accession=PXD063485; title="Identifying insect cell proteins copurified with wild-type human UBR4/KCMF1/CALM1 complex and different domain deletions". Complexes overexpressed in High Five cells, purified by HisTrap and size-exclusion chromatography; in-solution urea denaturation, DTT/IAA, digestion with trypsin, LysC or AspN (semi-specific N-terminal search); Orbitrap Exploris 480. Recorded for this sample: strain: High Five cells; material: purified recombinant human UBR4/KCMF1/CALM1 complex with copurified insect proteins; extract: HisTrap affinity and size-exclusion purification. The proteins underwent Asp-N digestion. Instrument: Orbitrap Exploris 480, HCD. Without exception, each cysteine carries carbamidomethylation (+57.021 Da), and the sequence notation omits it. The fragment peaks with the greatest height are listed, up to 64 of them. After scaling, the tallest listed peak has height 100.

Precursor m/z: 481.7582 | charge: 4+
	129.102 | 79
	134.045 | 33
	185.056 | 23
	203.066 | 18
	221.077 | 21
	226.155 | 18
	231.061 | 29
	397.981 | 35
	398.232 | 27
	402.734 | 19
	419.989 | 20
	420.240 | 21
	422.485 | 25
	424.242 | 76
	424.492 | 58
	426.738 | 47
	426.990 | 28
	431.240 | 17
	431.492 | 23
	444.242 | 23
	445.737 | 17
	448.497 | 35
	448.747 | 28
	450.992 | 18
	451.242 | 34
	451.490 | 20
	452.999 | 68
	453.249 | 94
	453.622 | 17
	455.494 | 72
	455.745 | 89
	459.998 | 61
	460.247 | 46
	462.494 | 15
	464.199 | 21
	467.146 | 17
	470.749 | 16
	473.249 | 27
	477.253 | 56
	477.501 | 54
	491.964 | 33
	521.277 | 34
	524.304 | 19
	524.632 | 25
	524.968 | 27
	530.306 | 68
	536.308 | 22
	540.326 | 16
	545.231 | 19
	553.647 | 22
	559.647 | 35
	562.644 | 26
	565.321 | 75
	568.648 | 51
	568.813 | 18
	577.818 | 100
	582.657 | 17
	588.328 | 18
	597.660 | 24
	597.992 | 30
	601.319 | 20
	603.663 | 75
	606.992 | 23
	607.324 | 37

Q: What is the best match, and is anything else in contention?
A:
1) DN(+0.98)GRTPKLGRVKHKDDS, probability 0.85

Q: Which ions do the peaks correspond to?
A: 203.066 (a2), 221.077 (y2), 231.061 (b2), 424.242 (y15++++), 424.492 (y15++++ iso1), 452.999 (y16++++), 453.249 (y16++++ iso1), 464.199 (y4), 470.749 (b9++), 477.253 (prec-H2O++++), 477.501 (prec-NH3++++), 521.277 (y9++), 530.306 (b14+++), 545.231 (b5), 565.321 (y15+++), 568.648 (b15+++), 568.813 (y10-H2O++), 577.818 (y10++), 603.663 (y16+++), 606.992 (b16+++), 607.324 (b16+++ iso1)